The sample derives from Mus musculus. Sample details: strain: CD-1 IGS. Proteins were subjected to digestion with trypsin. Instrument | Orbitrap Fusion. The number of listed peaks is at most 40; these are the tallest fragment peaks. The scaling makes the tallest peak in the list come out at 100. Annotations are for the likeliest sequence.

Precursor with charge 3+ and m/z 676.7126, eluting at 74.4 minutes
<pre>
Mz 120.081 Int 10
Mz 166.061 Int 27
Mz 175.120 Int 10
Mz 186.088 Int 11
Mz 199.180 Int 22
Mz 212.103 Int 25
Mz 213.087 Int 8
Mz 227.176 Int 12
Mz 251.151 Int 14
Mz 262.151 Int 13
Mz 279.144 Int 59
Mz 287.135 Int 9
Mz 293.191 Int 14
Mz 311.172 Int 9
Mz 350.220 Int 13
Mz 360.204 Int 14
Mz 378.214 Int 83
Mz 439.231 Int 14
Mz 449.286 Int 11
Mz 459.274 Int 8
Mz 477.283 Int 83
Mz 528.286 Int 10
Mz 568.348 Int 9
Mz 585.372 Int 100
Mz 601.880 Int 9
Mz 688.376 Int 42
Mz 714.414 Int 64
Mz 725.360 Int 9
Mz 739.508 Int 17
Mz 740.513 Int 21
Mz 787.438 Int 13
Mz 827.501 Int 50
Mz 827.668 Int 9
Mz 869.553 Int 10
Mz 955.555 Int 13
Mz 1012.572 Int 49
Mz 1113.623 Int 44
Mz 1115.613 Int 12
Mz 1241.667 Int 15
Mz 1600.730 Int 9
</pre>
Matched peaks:
mz,ion
175.12,y1 +R
262.15,y2 +S
585.37,y5 +PLL
293.19,y5(2+)
714.41,y6 +E
827.50,y7 +L
955.56,y8 +Q
1012.57,y9 +G
1113.62,y10 +T
1241.67,y11 +Q
166.06,b1 +[Formyl]-H
279.14,b2 +L
378.21,b3 +V
477.28,b4 +V
688.38,b6 +PN
787.44,b7 +V
568.35,y5-NH3
360.20,b3-H2O
459.27,b4-H2O
528.29,b10-H2O(2+)
251.15,a2
350.22,a3
449.29,a4
186.09,int GQ
199.18,int LL-CO
212.10,int PN
227.18,int LL
287.14,int QTG
311.17,int VPN
439.23,int PNVQ
Leading candidate: [Formyl]-HLVVPNVQTGQLEPLLSR (90%)
Mods: formylation on the N-terminus; Chemical formula: C90H150N26O27; Calculated mass: 2027.1164 Da; Precursor mass error: -0.2 ppm; Matched intensity: 88%; Bond coverage: 14 of 17; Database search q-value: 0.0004; Source protein: Proline dehydrogenase 1, mitochondrial (Prodh, Q9WU79); Measured neutral mass: 2027.116 Da